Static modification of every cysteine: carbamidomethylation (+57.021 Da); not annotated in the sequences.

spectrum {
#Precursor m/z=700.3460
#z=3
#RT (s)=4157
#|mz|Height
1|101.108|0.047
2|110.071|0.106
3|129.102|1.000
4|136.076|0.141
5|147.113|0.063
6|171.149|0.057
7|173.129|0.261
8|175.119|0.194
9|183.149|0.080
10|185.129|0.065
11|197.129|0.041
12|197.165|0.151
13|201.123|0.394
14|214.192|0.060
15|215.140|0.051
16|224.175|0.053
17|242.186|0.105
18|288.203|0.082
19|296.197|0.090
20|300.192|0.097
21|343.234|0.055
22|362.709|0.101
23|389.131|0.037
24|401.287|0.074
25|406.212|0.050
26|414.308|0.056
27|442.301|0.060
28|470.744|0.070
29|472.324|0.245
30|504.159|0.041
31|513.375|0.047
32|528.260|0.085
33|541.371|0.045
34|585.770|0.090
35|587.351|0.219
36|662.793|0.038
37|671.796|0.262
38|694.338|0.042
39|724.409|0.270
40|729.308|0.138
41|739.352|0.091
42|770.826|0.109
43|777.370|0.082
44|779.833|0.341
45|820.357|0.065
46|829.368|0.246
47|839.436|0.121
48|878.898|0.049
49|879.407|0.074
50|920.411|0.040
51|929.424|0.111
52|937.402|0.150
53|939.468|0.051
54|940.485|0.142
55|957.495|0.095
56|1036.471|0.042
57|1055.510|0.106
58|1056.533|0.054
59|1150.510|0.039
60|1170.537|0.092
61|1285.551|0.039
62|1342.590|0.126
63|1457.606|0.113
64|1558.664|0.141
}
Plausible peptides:
1) KITVVTDGDDDTDHDALLR (secure, 99%)
Modifications: none | Molecular formula: C87H143N25O35 | Calculated monoisotopic mass: 2098.0178 Da | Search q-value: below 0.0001 | Observed mass: 2098.016 Da | Residues the ladder does not order: K1-I2, G8-D9
Annotation: 101.108 is a1; 110.071 is immonium H; 173.129 is internal TV-28; 175.119 is y1; 185.129 is internal AL; 197.129 is internal IT-18; 201.123 is internal TV; 214.192 is a2; 215.140 is internal IT; 224.175 is b2-18; 242.186 is b2; 288.203 is y2; 300.192 is internal TVV; 343.234 is b3; 362.709 is y6(2+); 389.131 is internal TDGD; 401.287 is y3; 414.308 is a4; 442.301 is b4; 470.744 is y8(2+); 472.324 is y4; 513.375 is a5; 528.260 is y9(2+); 541.371 is b5; 585.770 is y10(2+); 587.351 is y5; 662.793 is y12-18(2+); 671.796 is y12(2+); 694.338 is parent-18(3+); 724.409 is y6; 729.308 is y13(2+); 770.826 is y14-18(2+); 779.833 is y14(2+); 820.357 is y15-18(2+); 829.368 is y15(2+); 839.436 is y7; 878.898 is y16(2+); 879.407 is y16(2+) M+1; 929.424 is y17(2+); 940.485 is y8; 1055.510 is y9; 1170.537 is y10; 1342.590 is y12; 1457.606 is y13; 1558.664 is y14

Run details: The sample derives from Dreissena rostriformis bugensis. Sample conditions: material: digestive gland. The proteins had been digested by trypsin. MS/MS acquired on Q Exactive HF-X.